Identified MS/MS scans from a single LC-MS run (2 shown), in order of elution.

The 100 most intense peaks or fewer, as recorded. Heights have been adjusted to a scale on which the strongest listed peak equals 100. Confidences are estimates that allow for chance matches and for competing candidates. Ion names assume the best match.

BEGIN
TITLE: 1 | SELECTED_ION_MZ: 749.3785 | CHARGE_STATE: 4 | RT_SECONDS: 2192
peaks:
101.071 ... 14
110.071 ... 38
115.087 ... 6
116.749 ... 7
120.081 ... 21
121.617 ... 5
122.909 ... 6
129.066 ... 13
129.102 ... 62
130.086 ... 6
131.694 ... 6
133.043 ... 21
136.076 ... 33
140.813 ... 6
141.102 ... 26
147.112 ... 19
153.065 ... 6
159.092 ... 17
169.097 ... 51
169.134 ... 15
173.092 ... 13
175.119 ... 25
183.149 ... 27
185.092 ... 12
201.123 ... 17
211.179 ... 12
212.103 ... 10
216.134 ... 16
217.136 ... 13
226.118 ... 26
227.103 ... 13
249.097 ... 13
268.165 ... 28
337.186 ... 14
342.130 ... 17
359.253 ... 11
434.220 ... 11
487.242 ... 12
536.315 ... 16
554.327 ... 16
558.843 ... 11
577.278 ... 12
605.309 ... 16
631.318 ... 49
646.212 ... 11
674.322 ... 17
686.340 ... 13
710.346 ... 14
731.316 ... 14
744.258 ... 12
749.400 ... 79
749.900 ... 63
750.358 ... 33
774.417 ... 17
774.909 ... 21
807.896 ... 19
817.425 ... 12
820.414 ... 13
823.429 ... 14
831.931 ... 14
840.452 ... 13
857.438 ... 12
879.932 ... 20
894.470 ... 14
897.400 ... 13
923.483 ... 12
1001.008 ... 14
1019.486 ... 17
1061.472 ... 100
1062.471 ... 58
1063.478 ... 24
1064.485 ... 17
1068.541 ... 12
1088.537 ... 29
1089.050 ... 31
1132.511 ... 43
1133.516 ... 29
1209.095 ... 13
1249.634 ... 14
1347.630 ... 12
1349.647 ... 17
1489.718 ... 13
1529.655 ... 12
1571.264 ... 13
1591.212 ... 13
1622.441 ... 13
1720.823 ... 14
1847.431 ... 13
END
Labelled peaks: y1 +R = 175.12, y5 = 631.32, y9 = 1061.47, y10 +A = 1132.51, y12 +SK = 1347.63, y12++ = 674.32, y15++ +PAV = 807.90, y25+++ = 820.41, b2 +PS = 185.09, b4++ +HT = 212.10, b7 +LSS = 710.35, b8 +L = 823.43, b9 +A = 894.47, b17++ = 774.91, b6-H2O = 605.31, b14-H2O = 1249.63, b20-NH3++ = 923.48, b26-H2O++ = 1209.10, internal GLP = 268.17, internal PAVSKA = 554.33, imm(Q) = 101.07, imm(H) = 110.07, y9 isotope = 1062.47, y9 2nd isotope = 1063.48, y9 3rd isotope = 1064.49, y10 isotope = 1133.52
Sequences that fit: {"PSHTLSSLATGASGLPAVSKAPSMDAQQER": "90%"}

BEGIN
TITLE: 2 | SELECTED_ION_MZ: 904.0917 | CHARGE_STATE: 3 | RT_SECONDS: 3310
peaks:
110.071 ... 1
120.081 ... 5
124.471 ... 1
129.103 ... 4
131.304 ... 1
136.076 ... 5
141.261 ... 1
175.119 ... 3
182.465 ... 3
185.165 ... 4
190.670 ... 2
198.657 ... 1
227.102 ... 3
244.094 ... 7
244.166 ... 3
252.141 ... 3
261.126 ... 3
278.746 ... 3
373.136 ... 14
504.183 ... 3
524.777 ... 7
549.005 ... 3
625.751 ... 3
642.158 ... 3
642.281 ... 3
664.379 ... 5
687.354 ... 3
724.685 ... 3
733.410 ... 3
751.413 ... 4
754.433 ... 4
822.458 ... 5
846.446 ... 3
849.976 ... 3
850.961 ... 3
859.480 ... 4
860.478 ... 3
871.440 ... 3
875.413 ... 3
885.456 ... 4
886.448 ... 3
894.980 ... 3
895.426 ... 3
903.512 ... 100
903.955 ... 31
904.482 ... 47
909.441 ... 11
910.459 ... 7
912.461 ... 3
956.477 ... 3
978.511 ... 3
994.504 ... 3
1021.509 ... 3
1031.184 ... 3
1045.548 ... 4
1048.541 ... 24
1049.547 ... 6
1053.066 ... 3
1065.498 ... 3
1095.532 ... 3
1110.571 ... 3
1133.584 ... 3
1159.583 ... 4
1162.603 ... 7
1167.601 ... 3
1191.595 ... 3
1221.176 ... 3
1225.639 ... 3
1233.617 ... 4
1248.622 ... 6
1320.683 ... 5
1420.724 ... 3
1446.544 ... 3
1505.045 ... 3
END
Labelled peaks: y1 +R = 175.12, y5 = 664.38, y6 +S = 751.41, y7 +A = 822.46, y9 +PE = 1048.54, y9++ = 524.78, y10 +N = 1162.60, y11 +A = 1233.62, y12 +S = 1320.68, b2 +DQ = 244.09, b3 +E = 373.14, b4 +M = 504.18, y6-H2O = 733.41, y20-NH3++ = 1095.53, imm(F) = 120.08, y9 isotope = 1049.55
Sequences that fit: {"DQEMPEALEFSLSANPEASTIFQR": "90%"}

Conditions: Experimental condition: run type: standard. Fragmentation | HCD. The sample consists of synthetic peptides.